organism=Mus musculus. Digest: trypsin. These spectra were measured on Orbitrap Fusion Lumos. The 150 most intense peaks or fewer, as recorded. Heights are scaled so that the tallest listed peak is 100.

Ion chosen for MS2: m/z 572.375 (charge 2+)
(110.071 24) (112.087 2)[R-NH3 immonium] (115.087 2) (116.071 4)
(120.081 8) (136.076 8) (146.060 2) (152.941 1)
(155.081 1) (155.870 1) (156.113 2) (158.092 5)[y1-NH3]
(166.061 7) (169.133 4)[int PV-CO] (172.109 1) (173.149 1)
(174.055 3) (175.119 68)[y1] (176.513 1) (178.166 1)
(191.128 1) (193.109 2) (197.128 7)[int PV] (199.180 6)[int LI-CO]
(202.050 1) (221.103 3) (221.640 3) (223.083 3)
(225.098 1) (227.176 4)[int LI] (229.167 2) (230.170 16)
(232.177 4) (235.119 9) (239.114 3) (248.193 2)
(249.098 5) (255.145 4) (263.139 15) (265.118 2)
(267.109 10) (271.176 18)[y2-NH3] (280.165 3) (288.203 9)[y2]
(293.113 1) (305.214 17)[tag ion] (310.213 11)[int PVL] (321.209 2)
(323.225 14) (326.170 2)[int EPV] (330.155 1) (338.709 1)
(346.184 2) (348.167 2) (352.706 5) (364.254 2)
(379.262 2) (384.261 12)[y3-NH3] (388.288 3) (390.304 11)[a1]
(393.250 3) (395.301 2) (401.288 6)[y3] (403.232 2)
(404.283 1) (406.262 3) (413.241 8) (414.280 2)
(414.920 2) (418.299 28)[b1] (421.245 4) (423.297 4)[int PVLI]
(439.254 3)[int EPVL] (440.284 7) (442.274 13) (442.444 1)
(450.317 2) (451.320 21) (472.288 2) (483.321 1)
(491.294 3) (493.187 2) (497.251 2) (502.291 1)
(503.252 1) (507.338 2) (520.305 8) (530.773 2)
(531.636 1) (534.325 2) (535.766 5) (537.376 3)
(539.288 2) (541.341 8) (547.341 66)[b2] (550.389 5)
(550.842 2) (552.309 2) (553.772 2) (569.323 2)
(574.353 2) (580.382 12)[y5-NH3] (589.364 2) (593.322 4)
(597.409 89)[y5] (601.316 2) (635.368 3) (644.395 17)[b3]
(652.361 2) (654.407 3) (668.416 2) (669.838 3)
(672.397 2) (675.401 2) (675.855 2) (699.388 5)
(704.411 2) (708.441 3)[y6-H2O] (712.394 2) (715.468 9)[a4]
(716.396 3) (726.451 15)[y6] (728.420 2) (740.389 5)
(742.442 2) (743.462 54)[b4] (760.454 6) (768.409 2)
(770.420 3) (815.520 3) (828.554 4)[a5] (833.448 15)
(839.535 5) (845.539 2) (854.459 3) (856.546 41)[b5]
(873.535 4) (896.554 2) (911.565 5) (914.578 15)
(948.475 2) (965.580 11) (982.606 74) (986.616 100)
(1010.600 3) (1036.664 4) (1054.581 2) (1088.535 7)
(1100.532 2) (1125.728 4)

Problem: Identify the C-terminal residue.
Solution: R, arginine.

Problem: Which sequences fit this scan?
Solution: (tmtpro)-IEPVLIR
P(correct): 0.85
Runners-up: (tmtpro)-LEPVLLR [0.15]
These differ only by I and L, which have the same mass.

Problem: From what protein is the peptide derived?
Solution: Serine protease inhibitor Kazal-type 1 (Spink1, P09036), residues 69 to 75 (not unique: other genes encoding it, 1).

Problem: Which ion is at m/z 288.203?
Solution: m/z 288.203 is identified as y2, representing the last 2 residues (IR), charge 1+.